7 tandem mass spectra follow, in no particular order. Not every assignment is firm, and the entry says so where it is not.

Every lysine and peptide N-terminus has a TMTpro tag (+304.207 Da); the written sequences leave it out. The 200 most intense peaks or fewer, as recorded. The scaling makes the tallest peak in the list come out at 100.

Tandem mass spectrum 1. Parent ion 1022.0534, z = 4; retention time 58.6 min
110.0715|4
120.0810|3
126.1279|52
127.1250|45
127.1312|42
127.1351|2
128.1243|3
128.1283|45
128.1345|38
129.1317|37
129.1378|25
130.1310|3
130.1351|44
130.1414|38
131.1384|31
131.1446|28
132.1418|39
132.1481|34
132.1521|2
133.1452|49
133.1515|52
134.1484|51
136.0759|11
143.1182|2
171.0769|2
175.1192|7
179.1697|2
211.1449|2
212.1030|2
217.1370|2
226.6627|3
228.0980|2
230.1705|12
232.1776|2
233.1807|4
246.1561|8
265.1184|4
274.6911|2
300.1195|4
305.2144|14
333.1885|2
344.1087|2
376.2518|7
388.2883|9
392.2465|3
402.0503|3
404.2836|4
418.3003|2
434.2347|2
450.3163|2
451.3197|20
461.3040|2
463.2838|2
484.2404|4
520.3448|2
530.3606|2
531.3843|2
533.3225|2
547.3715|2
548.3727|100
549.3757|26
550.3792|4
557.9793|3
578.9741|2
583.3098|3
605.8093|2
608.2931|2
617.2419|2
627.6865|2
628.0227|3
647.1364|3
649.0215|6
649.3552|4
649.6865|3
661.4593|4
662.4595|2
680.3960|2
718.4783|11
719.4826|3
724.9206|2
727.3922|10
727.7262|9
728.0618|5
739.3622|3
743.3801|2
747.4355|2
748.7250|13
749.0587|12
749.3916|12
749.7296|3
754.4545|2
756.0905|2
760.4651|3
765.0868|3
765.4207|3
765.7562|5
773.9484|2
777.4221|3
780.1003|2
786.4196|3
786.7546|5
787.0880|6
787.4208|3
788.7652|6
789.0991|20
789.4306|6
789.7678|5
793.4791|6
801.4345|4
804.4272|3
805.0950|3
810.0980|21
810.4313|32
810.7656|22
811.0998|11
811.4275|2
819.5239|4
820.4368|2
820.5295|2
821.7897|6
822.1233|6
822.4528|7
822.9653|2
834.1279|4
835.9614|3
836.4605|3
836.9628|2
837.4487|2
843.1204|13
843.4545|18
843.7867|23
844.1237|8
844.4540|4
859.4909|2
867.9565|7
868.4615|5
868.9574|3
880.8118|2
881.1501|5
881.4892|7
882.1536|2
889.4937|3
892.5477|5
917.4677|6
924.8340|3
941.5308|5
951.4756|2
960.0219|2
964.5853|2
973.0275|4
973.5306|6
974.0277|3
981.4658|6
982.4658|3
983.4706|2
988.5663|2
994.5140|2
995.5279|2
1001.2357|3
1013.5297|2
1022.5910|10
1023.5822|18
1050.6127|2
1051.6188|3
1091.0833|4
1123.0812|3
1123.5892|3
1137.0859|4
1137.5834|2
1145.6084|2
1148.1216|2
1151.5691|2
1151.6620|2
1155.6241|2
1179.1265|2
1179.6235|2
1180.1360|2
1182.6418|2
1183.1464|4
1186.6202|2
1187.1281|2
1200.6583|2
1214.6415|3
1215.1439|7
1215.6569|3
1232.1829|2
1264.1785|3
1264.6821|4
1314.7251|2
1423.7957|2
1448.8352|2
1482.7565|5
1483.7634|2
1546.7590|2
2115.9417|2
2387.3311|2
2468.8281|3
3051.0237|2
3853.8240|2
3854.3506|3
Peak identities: 451.3197 [y1], 548.3727 [y2], 274.6911 [y2 2+], 661.4593 [y3], 718.4783 [y4], 819.5239 [y5], 1050.6127 [y8], 1151.6620 [y9], 1314.7251 [y10], 376.2518 [b1], 463.2838 [b2], 739.3622 [b4], 981.4658 [b6], 608.2931 [b8 2+], 867.9565 [b10 2+], 578.9741 [b10 3+], 973.0275 [b12 2+], 649.0215 [b12 3+], 748.7250 [b15 3+], 1179.1265 [b16 2+], 786.4196 [b16 3+], 1214.6415 [b17 2+], 810.0980 [b17 3+], 1264.1785 [b18 2+], 843.1204 [b18 3+], 880.8118 [b19 3+], 530.3606 [y2-H2O], 917.4677 [b6-CH4SO], 211.1449 [int(PL)], 265.1184 [int(YT)], 300.1195 [int(PSD)], 484.2404 [int(PSDIA)], 520.3448 [int(SK)], 583.3098 [int(PSDIAV)], 754.4545 [int(PHSK)], 964.5853 [int(PHSKPL)], 110.0715 [immonium H], 136.0759 [immonium Y], 305.2144 [whole tag], 126.1279 [reporter], 127.1250 [reporter], 127.1312 [reporter], 127.1351 [reporter], 128.1243 [reporter], 128.1283 [reporter], 128.1345 [reporter], 129.1317 [reporter], 129.1378 [reporter], 130.1310 [reporter], 130.1351 [reporter], 130.1414 [reporter], 131.1384 [reporter], 131.1446 [reporter], 132.1418 [reporter], 132.1481 [reporter], 132.1521 [reporter], 133.1452 [reporter], 133.1515 [reporter], 134.1484 [reporter], 549.3757 [y2 13C], 550.3792 [y2 13C2], 649.3552 [b12 3+ 13C], 649.6865 [b12 3+ 13C2], 662.4595 [y3 13C], 719.4826 [y4 13C], 749.0587 [b15 3+ 13C], 749.3916 [b15 3+ 13C2], 749.7296 [b15 3+ 13C3], 786.7546 [b16 3+ 13C], 787.0880 [b16 3+ 13C2], 787.4208 [b16 3+ 13C3], 810.4313 [b17 3+ 13C], 810.7656 [b17 3+ 13C2], 811.0998 [b17 3+ 13C3], 820.5295 [y5 13C], 843.4545 [b18 3+ 13C], 843.7867 [b18 3+ 13C2], 844.1237 [b18 3+ 13C3], 868.4615 [b10 2+ 13C], 868.9574 [b10 2+ 13C2], 881.1501 [b19 3+ 13C], 881.4892 [b19 3+ 13C2], 973.5306 [b12 2+ 13C], 974.0277 [b12 2+ 13C2], 982.4658 [b6 13C], 983.4706 [b6 13C2], 1179.6235 [b16 2+ 13C], 1215.1439 [b17 2+ 13C], 1264.6821 [b18 2+ 13C]
Ranked matches:
#1 ASM(+15.99)ENQPHSKPLPSDIAVIMYTSGSTGLPK [very high]
Matched intensity: 75%

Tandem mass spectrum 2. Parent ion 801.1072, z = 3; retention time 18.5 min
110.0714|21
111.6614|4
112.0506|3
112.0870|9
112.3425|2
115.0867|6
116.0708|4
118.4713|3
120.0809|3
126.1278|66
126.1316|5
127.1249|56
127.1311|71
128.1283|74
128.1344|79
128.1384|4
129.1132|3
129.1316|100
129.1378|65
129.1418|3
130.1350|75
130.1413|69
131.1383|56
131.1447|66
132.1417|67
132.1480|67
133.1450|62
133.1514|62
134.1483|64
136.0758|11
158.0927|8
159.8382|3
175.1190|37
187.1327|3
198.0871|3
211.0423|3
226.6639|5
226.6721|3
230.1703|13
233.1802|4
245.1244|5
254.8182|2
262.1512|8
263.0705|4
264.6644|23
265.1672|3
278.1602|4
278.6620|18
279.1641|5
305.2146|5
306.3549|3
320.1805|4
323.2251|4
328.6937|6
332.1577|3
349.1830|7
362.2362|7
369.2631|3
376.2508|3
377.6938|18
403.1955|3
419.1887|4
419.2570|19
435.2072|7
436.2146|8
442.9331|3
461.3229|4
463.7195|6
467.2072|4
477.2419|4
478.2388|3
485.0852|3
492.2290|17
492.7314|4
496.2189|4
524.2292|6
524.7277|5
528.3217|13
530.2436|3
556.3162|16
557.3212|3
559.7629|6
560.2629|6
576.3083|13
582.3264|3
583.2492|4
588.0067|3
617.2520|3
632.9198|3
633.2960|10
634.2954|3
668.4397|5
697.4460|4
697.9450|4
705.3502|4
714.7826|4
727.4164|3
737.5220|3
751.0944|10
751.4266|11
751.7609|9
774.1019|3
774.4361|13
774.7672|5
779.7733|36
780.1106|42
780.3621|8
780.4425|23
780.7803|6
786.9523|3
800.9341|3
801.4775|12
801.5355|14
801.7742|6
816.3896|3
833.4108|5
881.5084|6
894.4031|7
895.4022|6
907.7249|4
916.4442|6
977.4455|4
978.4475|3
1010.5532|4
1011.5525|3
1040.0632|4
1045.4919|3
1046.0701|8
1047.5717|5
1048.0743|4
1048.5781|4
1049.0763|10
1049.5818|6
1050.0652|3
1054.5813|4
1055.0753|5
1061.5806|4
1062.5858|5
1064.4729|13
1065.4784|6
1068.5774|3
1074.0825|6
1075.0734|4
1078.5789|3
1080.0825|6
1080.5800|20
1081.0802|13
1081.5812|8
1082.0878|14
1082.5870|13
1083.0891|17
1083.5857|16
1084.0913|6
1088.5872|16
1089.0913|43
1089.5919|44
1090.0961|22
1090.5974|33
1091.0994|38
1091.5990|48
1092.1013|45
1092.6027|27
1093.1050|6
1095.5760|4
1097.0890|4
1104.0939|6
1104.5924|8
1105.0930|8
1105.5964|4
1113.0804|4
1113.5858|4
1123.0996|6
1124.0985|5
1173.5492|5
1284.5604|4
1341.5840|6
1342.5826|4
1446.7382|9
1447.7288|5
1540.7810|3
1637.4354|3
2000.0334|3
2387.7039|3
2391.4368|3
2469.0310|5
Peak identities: 175.1190 [y1], 262.1512 [y2], 349.1830 [y3], 477.2419 [y4], 576.3083 [y5], 705.3502 [y6], 833.4108 [y7], 737.5220 [b1], 369.2631 [b1 2+], 461.3229 [b3 2+], 158.0927 [y1-NH3], 245.1244 [y2-NH3], 332.1577 [y3-NH3], 816.3896 [y7-NH3], 916.4442 [y8-CH4SO], 1045.4919 [y9-CH4SO], 1173.5492 [y10-CH4SO], 1061.5806 [b13-H2O 2+], 779.7733 [precursor-CH4SO 3+], 112.0870 [immonium R-NH3], 129.1132 [immonium R], 305.2146 [whole tag], 126.1278 [reporter], 126.1316 [reporter], 127.1249 [reporter], 127.1311 [reporter], 128.1283 [reporter], 128.1344 [reporter], 128.1384 [reporter], 129.1316 [reporter], 129.1378 [reporter], 129.1418 [reporter], 130.1350 [reporter], 130.1413 [reporter], 131.1383 [reporter], 131.1447 [reporter], 132.1417 [reporter], 132.1480 [reporter], 133.1450 [reporter], 133.1514 [reporter], 134.1483 [reporter], 780.1106 [precursor-CH4SO 3+ 13C], 780.4425 [precursor-CH4SO 3+ 13C2], 780.7803 [precursor-CH4SO 3+ 13C3]
Ranked matches:
#1 KALSRQEM(+15.99)QEVQSSR [high]
Matched intensity: 54%

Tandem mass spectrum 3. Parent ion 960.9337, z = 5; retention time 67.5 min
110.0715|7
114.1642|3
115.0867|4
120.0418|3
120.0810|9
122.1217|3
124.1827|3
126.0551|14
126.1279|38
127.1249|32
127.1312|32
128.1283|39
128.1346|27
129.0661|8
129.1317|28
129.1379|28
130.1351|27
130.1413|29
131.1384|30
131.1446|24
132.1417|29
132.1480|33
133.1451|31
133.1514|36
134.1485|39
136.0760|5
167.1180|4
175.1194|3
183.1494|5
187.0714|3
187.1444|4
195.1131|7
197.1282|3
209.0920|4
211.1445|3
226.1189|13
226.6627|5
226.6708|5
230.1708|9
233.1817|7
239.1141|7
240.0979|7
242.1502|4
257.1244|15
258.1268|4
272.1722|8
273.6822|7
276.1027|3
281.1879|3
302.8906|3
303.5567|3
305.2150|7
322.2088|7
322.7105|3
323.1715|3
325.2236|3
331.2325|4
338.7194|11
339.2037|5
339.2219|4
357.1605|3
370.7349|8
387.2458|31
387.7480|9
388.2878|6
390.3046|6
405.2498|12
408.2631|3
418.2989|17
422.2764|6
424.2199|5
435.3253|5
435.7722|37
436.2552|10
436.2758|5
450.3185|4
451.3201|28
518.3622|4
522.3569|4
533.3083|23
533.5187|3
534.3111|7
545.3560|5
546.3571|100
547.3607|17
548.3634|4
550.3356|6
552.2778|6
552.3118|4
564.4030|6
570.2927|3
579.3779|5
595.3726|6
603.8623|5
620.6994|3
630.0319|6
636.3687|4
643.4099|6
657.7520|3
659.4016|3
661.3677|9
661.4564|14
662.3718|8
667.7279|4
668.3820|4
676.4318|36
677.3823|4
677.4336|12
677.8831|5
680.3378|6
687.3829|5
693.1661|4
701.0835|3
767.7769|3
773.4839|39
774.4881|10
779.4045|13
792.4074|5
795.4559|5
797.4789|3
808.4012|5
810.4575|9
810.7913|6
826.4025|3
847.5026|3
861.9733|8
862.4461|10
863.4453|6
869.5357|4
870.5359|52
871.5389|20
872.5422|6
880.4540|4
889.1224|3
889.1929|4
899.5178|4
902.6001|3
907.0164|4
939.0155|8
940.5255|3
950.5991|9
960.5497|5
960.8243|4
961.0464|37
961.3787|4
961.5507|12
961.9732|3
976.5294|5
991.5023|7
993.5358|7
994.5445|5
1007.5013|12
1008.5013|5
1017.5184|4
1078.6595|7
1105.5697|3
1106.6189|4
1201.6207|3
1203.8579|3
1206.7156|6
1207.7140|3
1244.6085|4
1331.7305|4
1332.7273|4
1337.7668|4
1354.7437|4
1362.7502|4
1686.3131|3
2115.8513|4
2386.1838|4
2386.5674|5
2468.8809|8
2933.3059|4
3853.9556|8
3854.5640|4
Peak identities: 451.3201 [y1], 579.3779 [y2], 676.4318 [y3], 338.7194 [y3 2+], 773.4839 [y4], 387.2458 [y4 2+], 870.5359 [y5], 435.7722 [y5 2+], 939.0155 [y14 2+], 418.2989 [b1], 546.3571 [b2], 643.4099 [b3], 950.5991 [b6], 1078.6595 [b7], 1206.7156 [b8], 1337.7668 [b9], 659.4016 [y3-NH3], 907.0164 [y14-CH4SO 2+], 390.3046 [a1], 518.3622 [a2], 167.1180 [int(PP-CO)], 183.1494 [int(PL-CO)], 195.1131 [int(PP)], 211.1445 [int(PL)], 226.1189 [int(QP)], 242.1502 [int(LQ)], 257.1244 [int(QQ)], 276.1027 [int(M(+15.99)Q)], 323.1715 [int(QPP)], 339.2037 [int(PLQ)], 357.1605 [int(QMP)], 405.2498 [int(PPPL)], 424.2199 [int(QPPT)], 436.2552 [int(PPLQ)], 533.3083 [int(PPPLQ)], 552.2778 [int(PPTQQ)], 661.3677 [int(PPPLQQ)], 680.3378 [int(PPTQQQ)], 305.2150 [whole tag], 126.1279 [reporter], 127.1249 [reporter], 127.1312 [reporter], 128.1283 [reporter], 128.1346 [reporter], 129.1317 [reporter], 129.1379 [reporter], 130.1351 [reporter], 130.1413 [reporter], 131.1384 [reporter], 131.1446 [reporter], 132.1417 [reporter], 132.1480 [reporter], 133.1451 [reporter], 133.1514 [reporter], 134.1485 [reporter], 258.1268 [int(QQ) 13C], 339.2219 [y3 2+ 13C], 387.7480 [y4 2+ 13C], 436.2758 [y5 2+ 13C], 534.3111 [int(PPPLQ) 13C], 547.3607 [b2 13C], 548.3634 [b2 13C2], 662.3718 [int(PPPLQQ) 13C], 677.4336 [y3 13C], 774.4881 [y4 13C], 871.5389 [y5 13C], 872.5422 [y5 13C2], 1207.7140 [b8 13C]
Ranked matches:
#1 LQPPPLQQMPQPPTQQQVTILQQPPPLQAM(+15.99)QQPPPQK [high]
Matched intensity: 67%

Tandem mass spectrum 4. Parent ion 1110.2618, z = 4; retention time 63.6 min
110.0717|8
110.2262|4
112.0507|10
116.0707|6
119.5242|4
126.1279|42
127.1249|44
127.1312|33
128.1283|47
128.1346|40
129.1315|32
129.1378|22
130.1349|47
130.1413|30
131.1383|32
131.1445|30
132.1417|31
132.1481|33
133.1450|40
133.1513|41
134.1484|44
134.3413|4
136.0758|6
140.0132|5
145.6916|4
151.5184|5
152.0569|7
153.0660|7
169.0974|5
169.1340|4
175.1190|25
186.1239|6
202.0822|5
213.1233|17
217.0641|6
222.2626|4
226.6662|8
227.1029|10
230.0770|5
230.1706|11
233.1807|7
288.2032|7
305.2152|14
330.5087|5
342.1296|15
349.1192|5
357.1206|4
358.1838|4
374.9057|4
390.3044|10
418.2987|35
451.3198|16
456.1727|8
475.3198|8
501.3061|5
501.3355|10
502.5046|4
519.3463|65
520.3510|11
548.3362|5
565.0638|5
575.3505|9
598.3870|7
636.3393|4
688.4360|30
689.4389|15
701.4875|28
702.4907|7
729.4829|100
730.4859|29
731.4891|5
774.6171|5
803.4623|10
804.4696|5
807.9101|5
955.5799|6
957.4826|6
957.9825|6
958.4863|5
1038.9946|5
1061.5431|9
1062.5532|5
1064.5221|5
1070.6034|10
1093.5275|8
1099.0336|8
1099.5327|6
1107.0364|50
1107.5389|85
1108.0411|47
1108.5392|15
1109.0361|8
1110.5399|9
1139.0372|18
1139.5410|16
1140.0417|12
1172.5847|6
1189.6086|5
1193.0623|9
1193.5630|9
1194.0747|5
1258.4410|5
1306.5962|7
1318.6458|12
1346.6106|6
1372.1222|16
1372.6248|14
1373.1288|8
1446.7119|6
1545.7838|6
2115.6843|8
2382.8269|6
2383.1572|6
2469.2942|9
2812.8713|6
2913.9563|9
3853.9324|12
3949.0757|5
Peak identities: 175.1190 [y1], 288.2032 [y2], 575.3505 [y5], 688.4360 [y6], 803.4623 [y7], 1061.5431 [y9], 1189.6086 [y10], 1318.6458 [y11], 1446.7119 [y12], 1545.7838 [y13], 1139.0372 [y19 2+], 1346.6106 [y23 2+], 418.2987 [b1], 519.3463 [b2], 729.4829 [b4], 955.5799 [b6], 1070.6034 [b7], 1172.5847 [y10-NH3], 1107.0364 [y19-CH4SO 2+], 501.3355 [b2-H2O], 598.3870 [b3-H2O], 390.3044 [a1], 701.4875 [a4], 202.0822 [int(NS)], 227.1029 [int(PE)], 230.0770 [int(DN)], 342.1296 [int(PED)], 349.1192 [int(NSM(+15.99))], 456.1727 [int(PEDN)], 305.2152 [whole tag], 126.1279 [reporter], 127.1249 [reporter], 127.1312 [reporter], 128.1283 [reporter], 128.1346 [reporter], 129.1315 [reporter], 129.1378 [reporter], 130.1349 [reporter], 130.1413 [reporter], 131.1383 [reporter], 131.1445 [reporter], 132.1417 [reporter], 132.1481 [reporter], 133.1450 [reporter], 133.1513 [reporter], 134.1484 [reporter], 520.3510 [b2 13C], 689.4389 [y6 13C], 702.4907 [a4 13C], 730.4859 [b4 13C], 731.4891 [b4 13C2], 804.4696 [y7 13C], 1062.5532 [y9 13C], 1107.5389 [y19-CH4SO 2+ 13C], 1108.0411 [y19-CH4SO 2+ 13C2], 1108.5392 [y19-CH4SO 2+ 13C3], 1139.5410 [y19 2+ 13C], 1140.0417 [y19 2+ 13C2]
Ranked matches:
#1 LTPLPEDNSM(+15.99)NVDQDGDPSDRM(+15.99)EVQEQEEDISSLIR [high]
Matched intensity: 77%

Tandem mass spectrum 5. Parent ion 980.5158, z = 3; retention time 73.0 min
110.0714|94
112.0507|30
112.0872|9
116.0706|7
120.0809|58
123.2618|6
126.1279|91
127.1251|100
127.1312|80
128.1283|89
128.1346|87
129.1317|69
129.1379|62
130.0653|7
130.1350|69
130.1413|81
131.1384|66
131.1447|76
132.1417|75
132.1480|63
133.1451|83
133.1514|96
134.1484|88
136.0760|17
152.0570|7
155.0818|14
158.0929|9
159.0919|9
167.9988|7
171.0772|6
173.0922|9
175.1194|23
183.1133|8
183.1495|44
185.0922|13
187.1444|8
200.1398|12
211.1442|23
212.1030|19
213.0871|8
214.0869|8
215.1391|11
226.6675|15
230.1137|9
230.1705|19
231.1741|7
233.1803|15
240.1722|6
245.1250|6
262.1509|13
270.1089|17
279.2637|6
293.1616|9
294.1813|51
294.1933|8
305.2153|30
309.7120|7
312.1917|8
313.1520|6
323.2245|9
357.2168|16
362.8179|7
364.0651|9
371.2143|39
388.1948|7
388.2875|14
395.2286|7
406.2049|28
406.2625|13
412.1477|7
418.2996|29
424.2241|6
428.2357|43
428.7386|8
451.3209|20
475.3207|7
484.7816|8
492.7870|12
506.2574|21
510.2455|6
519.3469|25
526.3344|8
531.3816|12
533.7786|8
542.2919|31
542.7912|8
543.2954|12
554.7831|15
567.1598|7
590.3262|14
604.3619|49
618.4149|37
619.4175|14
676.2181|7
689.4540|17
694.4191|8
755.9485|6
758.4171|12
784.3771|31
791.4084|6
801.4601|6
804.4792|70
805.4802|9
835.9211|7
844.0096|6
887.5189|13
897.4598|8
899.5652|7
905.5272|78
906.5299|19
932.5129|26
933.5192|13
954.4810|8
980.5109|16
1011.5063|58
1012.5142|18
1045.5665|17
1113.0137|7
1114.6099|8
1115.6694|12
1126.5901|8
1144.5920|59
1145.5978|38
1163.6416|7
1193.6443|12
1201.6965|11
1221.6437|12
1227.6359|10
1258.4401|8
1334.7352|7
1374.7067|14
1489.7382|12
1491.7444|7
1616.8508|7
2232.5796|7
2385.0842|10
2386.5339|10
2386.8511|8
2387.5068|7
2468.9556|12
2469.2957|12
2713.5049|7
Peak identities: 175.1194 [y1], 262.1509 [y2], 406.2049 [y4], 590.3262 [y6], 932.5129 [y10], 1144.5920 [y12], 406.2625 [b1], 519.3469 [b2], 618.4149 [b3], 689.4540 [b4], 804.4792 [b5], 905.5272 [b6], 1115.6694 [b8], 158.0929 [y1-NH3], 245.1250 [y2-NH3], 388.1948 [y4-H2O], 1126.5901 [y12-H2O], 1227.6359 [y13-CH4SO], 1374.7067 [y14-CH4SO], 1489.7382 [y15-CH4SO], 887.5189 [b6-H2O], 980.5109 [precursor 3+], 212.1030 [int(GAT-H2O)], 230.1137 [int(GAT)], 270.1089 [int(PDG)], 294.1813 [int(TPL-H2O)], 312.1917 [int(TPL)], 112.0872 [immonium R-NH3], 120.0809 [immonium F], 305.2153 [whole tag], 126.1279 [reporter], 127.1251 [reporter], 127.1312 [reporter], 128.1283 [reporter], 128.1346 [reporter], 129.1317 [reporter], 129.1379 [reporter], 130.1350 [reporter], 130.1413 [reporter], 131.1384 [reporter], 131.1447 [reporter], 132.1417 [reporter], 132.1480 [reporter], 133.1451 [reporter], 133.1514 [reporter], 134.1484 [reporter], 619.4175 [b3 13C], 805.4802 [b5 13C], 906.5299 [b6 13C], 933.5192 [y10 13C], 1145.5978 [y12 13C]
Ranked matches:
#1 TLVADTPLTAVDFM(+15.99)PDGATLAIGSSR [very high]
Matched intensity: 63%

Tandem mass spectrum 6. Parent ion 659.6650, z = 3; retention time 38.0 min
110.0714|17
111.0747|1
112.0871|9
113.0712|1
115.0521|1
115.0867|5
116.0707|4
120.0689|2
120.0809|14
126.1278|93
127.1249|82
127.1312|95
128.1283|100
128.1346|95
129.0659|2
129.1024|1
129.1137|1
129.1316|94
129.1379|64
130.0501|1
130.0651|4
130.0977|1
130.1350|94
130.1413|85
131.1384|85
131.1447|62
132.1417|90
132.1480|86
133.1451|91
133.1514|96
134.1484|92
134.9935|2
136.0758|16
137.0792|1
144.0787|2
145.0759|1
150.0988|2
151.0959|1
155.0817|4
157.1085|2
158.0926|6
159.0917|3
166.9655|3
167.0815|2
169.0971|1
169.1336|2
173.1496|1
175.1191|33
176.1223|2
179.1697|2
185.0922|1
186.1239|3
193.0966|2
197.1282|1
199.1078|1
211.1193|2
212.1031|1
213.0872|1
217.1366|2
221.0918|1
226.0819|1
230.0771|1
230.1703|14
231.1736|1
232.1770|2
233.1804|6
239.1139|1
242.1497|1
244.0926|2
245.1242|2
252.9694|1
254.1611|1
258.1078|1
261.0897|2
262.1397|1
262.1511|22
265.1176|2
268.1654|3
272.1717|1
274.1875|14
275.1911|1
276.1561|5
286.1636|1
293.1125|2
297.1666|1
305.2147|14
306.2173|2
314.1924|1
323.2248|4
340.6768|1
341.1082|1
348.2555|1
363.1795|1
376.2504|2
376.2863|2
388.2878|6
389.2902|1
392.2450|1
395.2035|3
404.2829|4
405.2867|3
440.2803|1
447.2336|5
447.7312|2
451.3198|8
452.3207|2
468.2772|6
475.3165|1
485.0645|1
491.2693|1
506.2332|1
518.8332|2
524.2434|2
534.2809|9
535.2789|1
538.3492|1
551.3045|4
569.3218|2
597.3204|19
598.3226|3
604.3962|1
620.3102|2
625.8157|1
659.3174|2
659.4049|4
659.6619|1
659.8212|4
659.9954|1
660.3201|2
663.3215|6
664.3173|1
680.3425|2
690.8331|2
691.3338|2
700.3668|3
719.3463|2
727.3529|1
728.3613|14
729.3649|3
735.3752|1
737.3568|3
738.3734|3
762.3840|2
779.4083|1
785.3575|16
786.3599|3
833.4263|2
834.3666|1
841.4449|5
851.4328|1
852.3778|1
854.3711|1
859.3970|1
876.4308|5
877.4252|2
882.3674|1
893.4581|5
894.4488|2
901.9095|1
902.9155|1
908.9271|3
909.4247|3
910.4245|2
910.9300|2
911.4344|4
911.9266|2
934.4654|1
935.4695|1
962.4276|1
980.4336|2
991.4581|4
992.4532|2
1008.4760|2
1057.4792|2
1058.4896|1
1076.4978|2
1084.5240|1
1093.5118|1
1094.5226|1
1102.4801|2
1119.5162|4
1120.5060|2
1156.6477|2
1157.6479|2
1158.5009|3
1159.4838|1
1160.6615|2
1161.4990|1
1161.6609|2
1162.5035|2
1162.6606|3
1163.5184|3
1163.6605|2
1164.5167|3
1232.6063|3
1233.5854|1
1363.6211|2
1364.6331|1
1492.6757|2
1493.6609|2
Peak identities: 175.1191 [y1], 551.3045 [y4], 276.1561 [y4 2+], 680.3425 [y5], 340.6768 [y5 2+], 779.4083 [y6], 893.4581 [y7], 447.2336 [y7 2+], 1008.4760 [y8], 690.8331 [y11 2+], 468.2772 [b1], 597.3204 [b2], 728.3613 [b3], 841.4449 [b4], 1084.5240 [b6], 157.1085 [y1-H2O], 158.0926 [y1-NH3], 314.1924 [y2-NH3], 534.2809 [y4-NH3], 663.3215 [y5-NH3], 762.3840 [y6-NH3], 876.4308 [y7-NH3], 991.4581 [y8-NH3], 1119.5162 [y9-NH3], 1232.6063 [y10-NH3], 1492.6757 [y12-NH3], 440.2803 [a1], 569.3218 [a2], 700.3668 [a3], 659.6619 [precursor 3+], 506.2332 [int(EGYR)], 112.0871 [immonium R-NH3], 129.1137 [immonium R], 136.0758 [immonium Y], 305.2147 [whole tag], 126.1278 [reporter], 127.1249 [reporter], 127.1312 [reporter], 128.1283 [reporter], 128.1346 [reporter], 129.1316 [reporter], 129.1379 [reporter], 130.1350 [reporter], 130.1413 [reporter], 131.1384 [reporter], 131.1447 [reporter], 132.1417 [reporter], 132.1480 [reporter], 133.1451 [reporter], 133.1514 [reporter], 134.1484 [reporter], 137.0792 [immonium Y 13C], 176.1223 [y1 13C], 306.2173 [whole tag 13C], 447.7312 [y7 2+ 13C], 598.3226 [b2 13C], 659.9954 [precursor 3+ 13C], 691.3338 [y11 2+ 13C], 729.3649 [b3 13C], 992.4532 [y8-NH3 13C]
Ranked matches:
#1 YEMLQDNVEGYRR [very high]
Matched intensity: 82%

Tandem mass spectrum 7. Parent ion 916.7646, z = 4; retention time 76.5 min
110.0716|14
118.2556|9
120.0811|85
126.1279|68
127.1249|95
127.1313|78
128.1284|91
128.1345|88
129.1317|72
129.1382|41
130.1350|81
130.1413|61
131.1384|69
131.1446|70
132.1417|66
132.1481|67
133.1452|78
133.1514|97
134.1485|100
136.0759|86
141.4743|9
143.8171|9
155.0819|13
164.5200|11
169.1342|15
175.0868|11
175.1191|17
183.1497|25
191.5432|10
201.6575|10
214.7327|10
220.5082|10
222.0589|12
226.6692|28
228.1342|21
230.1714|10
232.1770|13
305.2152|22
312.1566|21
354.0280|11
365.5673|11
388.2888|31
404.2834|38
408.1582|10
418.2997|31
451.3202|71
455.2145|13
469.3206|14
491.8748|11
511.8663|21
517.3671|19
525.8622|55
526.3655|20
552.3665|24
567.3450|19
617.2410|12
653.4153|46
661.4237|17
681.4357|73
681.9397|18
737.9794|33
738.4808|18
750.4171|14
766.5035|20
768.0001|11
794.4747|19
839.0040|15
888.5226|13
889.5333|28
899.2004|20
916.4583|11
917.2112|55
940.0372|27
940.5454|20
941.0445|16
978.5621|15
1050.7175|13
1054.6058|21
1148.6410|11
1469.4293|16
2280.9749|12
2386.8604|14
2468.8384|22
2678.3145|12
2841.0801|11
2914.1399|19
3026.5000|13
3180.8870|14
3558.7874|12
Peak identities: 451.3202 [y1], 552.3665 [y2], 653.4153 [y3], 766.5035 [y4], 1054.6058 [y7], 469.3206 [b3 2+], 1050.7175 [b4], 525.8622 [b4 2+], 681.4357 [b7 2+], 737.9794 [b8 2+], 839.0040 [b10 2+], 940.0372 [b12 2+], 312.1566 [int(PVD)], 305.2152 [whole tag], 126.1279 [reporter], 127.1249 [reporter], 127.1313 [reporter], 128.1284 [reporter], 128.1345 [reporter], 129.1317 [reporter], 129.1382 [reporter], 130.1350 [reporter], 130.1413 [reporter], 131.1384 [reporter], 131.1446 [reporter], 132.1417 [reporter], 132.1481 [reporter], 133.1452 [reporter], 133.1514 [reporter], 134.1485 [reporter], 526.3655 [b4 2+ 13C], 681.9397 [b7 2+ 13C], 738.4808 [b8 2+ 13C], 940.5454 [b12 2+ 13C], 941.0445 [b12 2+ 13C2]
Ranked matches:
#1 KISIPVDISDSDMM(+15.99)LNIINSSITTK [low]
#2 KISIPVDISDSDM(+15.99)MLNIINSSITTK [low]
The site of the modification is ambiguous.

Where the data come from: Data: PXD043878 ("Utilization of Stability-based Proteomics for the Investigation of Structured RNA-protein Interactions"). Sample: Homo sapiens. Protease for the digest: trypsin. The instrument was Orbitrap Exploris 480, and the fragmentation method was HCD.